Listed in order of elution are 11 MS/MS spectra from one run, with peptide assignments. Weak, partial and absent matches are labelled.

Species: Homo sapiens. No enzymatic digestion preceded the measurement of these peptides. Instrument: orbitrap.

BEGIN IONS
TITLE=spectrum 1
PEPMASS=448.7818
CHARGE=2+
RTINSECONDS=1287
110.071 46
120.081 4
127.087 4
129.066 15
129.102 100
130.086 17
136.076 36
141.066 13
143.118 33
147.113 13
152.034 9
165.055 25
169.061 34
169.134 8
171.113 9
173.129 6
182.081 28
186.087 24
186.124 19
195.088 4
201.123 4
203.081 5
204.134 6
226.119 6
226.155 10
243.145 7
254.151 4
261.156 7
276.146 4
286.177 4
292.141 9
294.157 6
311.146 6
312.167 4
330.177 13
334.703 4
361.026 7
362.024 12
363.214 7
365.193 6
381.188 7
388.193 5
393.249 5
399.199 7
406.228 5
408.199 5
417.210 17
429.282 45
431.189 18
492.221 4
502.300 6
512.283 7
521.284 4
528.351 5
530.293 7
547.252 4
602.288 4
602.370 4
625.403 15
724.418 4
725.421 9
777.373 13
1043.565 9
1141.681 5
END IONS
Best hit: GTIPVPKGK
Confidence: high
Close rivals: none
Calculated monoisotopic mass: 895.5491 Da
Precursor error: -0.1 ppm
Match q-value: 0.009
Explained peaks:
y1 147.113
y2 204.134
y4 429.282
y5 528.351
y6 625.403
y1-H2O 129.102
y1-NH3 130.086
y2-H2O 186.124
b2-H2O 141.066
b3-H2O 254.151

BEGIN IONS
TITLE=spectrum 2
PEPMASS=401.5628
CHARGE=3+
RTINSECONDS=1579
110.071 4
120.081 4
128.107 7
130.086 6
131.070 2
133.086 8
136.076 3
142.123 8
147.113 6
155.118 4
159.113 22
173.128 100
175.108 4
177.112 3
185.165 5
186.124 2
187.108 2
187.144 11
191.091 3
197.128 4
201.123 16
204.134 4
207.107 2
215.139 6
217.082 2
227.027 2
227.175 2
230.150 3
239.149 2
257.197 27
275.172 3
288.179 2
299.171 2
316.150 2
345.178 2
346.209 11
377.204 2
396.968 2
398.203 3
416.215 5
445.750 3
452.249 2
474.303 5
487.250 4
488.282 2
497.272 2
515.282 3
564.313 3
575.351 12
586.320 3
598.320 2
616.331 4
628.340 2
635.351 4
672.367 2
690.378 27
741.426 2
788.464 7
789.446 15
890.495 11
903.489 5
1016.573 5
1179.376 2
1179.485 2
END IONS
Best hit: QVTALDKDKGK
Confidence: high
Close rivals: none
Calculated monoisotopic mass: 1201.6667 Da
Precursor error: -0.1 ppm
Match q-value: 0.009
Explained peaks:
y1 147.113
y2 204.134
y5 575.351
y5 2+ 288.179
y6 690.378
y9 2+ 488.282
y1-NH3 130.086
y2-H2O 186.124
y2-NH3 187.108
y6-H2O 672.367
Likely co-fragmented peptide: TVITVDTKAAGK (3+, m/z 401.90): b2 201.123, y3 275.172, y4 346.209, y5 474.303, y8 789.446, y9 890.495

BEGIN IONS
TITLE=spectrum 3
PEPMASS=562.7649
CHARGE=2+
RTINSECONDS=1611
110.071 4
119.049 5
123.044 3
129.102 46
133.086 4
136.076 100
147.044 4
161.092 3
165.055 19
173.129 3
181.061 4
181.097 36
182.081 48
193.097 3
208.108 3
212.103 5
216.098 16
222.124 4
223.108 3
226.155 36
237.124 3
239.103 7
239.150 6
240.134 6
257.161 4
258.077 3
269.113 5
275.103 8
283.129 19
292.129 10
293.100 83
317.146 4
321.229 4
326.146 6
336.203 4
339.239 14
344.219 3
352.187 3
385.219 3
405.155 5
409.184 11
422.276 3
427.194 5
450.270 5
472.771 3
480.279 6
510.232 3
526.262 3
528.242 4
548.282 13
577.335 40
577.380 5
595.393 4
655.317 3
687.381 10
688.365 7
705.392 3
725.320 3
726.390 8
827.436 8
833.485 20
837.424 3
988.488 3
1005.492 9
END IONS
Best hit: SQTPNNTVTY
Confidence: high
Close rivals: none
Calculated monoisotopic mass: 1123.5146 Da
Precursor error: +0.6 ppm
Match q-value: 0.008
Explained peaks:
y1 182.081
y2 283.129
b2 216.098
b3 317.146
b5 528.242
b5-H2O 510.232
b7-H2O 725.320
internal PNN 326.146
internal TPNN 427.194
internal PNNTV 526.262
immonium Y 136.076
Likely co-fragmented peptide: YQKQPKIGY (2+, m/z 562.81): y2 239.103, b2 292.129, y3 352.187, y4 480.279, b4 548.282, y5 577.335, y6 705.392, y7 833.485

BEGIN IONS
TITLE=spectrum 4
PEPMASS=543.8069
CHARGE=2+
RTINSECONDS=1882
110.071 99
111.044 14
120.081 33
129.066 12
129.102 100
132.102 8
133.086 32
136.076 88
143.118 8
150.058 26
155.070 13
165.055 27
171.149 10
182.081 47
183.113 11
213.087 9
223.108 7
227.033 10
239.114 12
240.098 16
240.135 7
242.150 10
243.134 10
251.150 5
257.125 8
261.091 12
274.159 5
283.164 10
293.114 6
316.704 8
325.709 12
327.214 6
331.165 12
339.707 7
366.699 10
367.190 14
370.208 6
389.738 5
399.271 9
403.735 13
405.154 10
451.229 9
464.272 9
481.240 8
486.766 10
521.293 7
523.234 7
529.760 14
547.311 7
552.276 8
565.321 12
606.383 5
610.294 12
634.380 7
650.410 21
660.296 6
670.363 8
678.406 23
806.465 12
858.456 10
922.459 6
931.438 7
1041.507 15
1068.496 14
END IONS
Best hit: AVRHTIQVY
Confidence: high
Close rivals: none
Calculated monoisotopic mass: 1085.5982 Da
Precursor error: +1.0 ppm
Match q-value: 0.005
Explained peaks:
y1 182.081
b3 327.214
b4 464.272
b5 565.321
b5 2+ 283.164
b6 678.406
b6 2+ 339.707
b7 806.465
b7 2+ 403.735
b5-H2O 547.311
b5-H2O 2+ 274.159
a2 143.118
a6 650.410
immonium H 110.071
immonium Y 136.076

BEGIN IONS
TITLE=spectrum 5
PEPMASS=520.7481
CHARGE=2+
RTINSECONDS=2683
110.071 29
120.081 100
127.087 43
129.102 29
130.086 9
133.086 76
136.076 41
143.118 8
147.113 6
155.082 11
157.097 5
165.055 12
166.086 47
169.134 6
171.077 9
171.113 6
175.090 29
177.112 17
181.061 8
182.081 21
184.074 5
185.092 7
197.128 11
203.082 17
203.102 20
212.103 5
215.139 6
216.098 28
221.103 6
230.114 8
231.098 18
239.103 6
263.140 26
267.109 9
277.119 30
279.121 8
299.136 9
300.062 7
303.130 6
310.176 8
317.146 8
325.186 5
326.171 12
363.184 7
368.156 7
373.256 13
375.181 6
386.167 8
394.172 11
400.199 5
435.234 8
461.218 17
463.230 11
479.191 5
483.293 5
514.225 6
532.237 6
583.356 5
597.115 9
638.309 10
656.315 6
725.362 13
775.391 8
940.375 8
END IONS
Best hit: SQSTQITEF
Confidence: moderate
Close rivals: none
Explained peaks:
y1 166.086
b2 216.098
b3 303.130
b5 532.237
y2-H2O 277.119
b4-H2O 386.167
b5-H2O 514.225
internal QST-H2O 299.136
internal QST 317.146
immonium F 120.081

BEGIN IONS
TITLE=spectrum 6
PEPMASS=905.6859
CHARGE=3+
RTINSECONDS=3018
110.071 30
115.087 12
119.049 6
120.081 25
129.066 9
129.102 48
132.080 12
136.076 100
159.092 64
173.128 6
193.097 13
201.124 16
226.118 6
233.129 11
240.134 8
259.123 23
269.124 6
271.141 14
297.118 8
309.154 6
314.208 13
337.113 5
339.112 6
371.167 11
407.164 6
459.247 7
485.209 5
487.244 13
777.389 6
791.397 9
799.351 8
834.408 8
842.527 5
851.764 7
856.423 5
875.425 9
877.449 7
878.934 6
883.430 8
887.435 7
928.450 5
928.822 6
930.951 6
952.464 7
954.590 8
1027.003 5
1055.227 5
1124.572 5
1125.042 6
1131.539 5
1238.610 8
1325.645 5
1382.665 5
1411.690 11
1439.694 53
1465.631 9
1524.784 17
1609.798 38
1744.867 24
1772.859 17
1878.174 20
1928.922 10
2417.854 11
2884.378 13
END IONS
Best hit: not identified

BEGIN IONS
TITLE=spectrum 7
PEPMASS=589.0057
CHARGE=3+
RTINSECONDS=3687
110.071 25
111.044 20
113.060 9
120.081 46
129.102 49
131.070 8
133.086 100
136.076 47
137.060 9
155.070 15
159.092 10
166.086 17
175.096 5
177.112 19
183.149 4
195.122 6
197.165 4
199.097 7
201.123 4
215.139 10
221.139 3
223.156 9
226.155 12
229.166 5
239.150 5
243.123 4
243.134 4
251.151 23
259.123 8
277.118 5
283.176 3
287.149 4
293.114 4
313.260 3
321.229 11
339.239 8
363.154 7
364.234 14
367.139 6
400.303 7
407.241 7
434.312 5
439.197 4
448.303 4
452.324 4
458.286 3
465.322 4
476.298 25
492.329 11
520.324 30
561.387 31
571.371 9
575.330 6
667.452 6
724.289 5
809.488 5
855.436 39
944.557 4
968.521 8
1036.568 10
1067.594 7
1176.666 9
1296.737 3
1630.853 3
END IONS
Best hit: none found

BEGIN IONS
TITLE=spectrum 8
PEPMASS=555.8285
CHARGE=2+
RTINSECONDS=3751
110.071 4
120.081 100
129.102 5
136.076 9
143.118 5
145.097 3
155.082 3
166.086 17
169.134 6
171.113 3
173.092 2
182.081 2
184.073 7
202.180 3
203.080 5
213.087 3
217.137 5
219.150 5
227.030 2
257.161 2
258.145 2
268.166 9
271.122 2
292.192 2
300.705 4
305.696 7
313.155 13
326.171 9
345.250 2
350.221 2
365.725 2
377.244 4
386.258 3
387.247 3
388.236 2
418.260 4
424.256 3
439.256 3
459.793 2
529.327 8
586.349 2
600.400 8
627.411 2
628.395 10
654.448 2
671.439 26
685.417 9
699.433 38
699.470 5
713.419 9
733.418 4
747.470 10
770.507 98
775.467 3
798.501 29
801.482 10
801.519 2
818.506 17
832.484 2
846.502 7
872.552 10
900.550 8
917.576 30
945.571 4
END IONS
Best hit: LMRKVAVFF
Confidence: high
Close rivals: none
Calculated monoisotopic mass: 1109.6420 Da
Precursor error: +0.4 ppm
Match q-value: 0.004
Explained peaks:
y1 166.086
y2 313.155
b4 529.327
b5 628.395
b6 699.433
b6 2+ 350.221
b7 798.501
b8 945.571
b5-H2O 2+ 305.696
a2 217.137
a5 600.400
a6 671.439
a7 770.507
a8 917.576
immonium F 120.081

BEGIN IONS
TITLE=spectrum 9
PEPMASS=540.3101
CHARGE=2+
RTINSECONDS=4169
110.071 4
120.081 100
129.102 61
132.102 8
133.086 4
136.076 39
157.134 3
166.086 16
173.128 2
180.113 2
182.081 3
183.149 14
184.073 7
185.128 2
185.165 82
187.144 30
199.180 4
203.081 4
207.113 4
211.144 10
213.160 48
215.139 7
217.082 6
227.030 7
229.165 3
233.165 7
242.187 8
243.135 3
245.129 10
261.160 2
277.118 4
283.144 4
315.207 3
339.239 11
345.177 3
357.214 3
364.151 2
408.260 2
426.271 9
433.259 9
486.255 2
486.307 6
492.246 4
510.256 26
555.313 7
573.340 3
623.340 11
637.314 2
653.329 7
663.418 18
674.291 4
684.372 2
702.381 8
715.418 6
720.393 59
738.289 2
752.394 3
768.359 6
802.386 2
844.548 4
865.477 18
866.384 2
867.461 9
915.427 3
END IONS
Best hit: VLFPLKSEF
Confidence: high
Close rivals: none
Calculated monoisotopic mass: 1078.6063 Da
Precursor error: -0.6 ppm
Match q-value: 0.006
Explained peaks:
y1 166.086
y4 510.256
y5 623.340
y6 720.393
y7 867.461
b2 213.160
y2-H2O 277.118
y3-H2O 364.151
y4-H2O 492.246
y6-H2O 702.381
a2 185.165
internal PL-CO 183.149
internal PL 211.144
internal SE 217.082
internal LF-CO 233.165
internal LK 242.187
internal FP 245.129
internal LF 261.160
internal PLK 339.239
internal KSE 345.177
internal PLKS 426.271
internal FPLK 486.307
internal PLKSE 555.313
immonium F 120.081

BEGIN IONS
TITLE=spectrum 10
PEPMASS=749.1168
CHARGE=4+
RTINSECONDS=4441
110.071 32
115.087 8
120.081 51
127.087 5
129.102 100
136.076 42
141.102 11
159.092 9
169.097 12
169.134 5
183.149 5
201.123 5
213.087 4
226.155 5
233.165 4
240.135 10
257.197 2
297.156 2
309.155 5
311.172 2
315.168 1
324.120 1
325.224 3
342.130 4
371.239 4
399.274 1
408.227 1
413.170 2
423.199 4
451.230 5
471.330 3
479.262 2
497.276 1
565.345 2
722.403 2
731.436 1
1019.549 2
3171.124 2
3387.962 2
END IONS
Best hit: no confident match

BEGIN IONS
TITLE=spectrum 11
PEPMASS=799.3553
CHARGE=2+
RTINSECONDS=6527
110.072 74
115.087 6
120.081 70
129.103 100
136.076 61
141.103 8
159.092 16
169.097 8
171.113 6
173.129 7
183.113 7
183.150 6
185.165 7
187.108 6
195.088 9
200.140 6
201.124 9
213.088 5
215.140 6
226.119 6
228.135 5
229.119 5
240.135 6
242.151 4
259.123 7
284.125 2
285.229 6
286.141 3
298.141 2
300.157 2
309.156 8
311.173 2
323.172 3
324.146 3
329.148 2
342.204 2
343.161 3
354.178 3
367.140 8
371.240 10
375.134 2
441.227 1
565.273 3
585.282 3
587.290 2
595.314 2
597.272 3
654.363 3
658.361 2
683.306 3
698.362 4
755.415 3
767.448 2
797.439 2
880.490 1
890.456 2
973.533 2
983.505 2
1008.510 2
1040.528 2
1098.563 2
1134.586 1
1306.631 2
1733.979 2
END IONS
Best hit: unknown